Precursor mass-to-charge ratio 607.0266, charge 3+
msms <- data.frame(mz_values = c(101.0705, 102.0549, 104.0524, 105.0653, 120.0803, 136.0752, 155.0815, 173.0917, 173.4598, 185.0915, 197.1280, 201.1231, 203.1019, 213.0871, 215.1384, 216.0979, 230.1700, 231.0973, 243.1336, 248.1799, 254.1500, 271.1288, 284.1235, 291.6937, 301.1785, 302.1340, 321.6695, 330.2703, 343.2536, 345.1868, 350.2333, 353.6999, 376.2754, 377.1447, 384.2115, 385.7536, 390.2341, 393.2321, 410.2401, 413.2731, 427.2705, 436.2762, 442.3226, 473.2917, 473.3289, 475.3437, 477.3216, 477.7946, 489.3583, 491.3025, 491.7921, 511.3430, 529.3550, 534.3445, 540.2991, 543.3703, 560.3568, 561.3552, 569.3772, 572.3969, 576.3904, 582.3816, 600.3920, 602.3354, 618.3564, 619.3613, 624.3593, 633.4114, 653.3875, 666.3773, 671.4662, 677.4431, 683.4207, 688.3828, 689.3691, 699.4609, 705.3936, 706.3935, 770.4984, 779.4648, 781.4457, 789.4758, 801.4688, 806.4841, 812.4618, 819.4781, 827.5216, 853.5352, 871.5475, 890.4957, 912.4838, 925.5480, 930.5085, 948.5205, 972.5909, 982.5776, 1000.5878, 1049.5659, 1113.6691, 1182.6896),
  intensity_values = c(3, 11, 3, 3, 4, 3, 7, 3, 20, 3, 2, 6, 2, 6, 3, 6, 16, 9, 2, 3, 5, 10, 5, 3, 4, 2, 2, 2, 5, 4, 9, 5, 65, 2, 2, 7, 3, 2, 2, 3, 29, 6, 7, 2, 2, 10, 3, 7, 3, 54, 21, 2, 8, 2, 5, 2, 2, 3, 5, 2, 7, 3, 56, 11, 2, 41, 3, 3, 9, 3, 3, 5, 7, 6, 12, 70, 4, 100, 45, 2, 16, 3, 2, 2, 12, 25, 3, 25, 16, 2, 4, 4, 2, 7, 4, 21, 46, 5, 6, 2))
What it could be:
* [TMT6plex]-LVSAVATEISQDK[TMT6plex]: 99%
Mods: a TMT 6/10/11-plex tag on the N-terminus and a TMT 6/10/11-plex tag on K13
Molecular formula: C74[13C]8H141N17[15N]2O26
Calculated mass: 1818.0504 Da
Precursor mass error: +4.1 ppm
Matched intensity: 73%
Bonds covered: 12 of 12
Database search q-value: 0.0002
Precursor neutral mass: 1818.058 Da
Order not shown by the fragments: none
Explained peaks:
- 376.2754: y1+
- 491.3025: y2+
- 619.3613: y3+
- 706.3935: y4+
- 353.6999: y4++
- 819.4781: y5+
- 410.2401: y5++
- 948.5205: y6+
- 1049.5659: y7+
- 689.3691: y11++
- 343.2536: b1+
- 442.3226: b2+
- 529.3550: b3+
- 600.3920: b4+
- 699.4609: b5+
- 770.4984: b6+
- 871.5475: b7+
- 1000.5878: b8+
- 1113.6691: b9+
- 473.2917: y2-H2O+
- 602.3354: y3-NH3+
- 301.1785: y3-H2O++
- 688.3828: y4-H2O+
- 345.1868: y4-NH3++
- 801.4688: y5-H2O+
- 930.5085: y6-H2O+
- 511.3430: b3-H2O+
- 582.3816: b4-H2O+
- 853.5352: b7-H2O+
- 982.5776: b8-H2O+
- 1182.6896: b10-H2O+
- 572.3969: a4+
- 671.4662: a5+
- 972.5909: a8+
- 155.0815: int. AT-H2O
- 173.0917: int. AT
- 201.1231: int. IS
- 203.1019: int. TE-CO
- 213.0871: int. TE-H2O
- 215.1384: int. EI-CO
- 216.0979: int. SQ
- 231.0973: int. TE
- 243.1336: int. EI
- 284.1235: int. ATE-H2O
- 302.1340: int. ATE
- 101.0705: Q immonium
- 102.0549: E immonium
- 230.1700: cleaved tag

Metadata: Species sampled: Homo sapiens. The study asks why semen from a short ejaculatory abstinence gives better sperm quality and IVF outcomes. Normal men gave a semen sample after 3–7 days of abstinence and a second one after 1–3 hours, and sperm proteomes and protein lysine modifications were compared between the two abstinence periods. Experimental condition: material: sperm from semen; clinical group: normal. Proteins were subjected to digestion with trypsin. MS2 spectra: HCD, acquired on Orbitrap Fusion.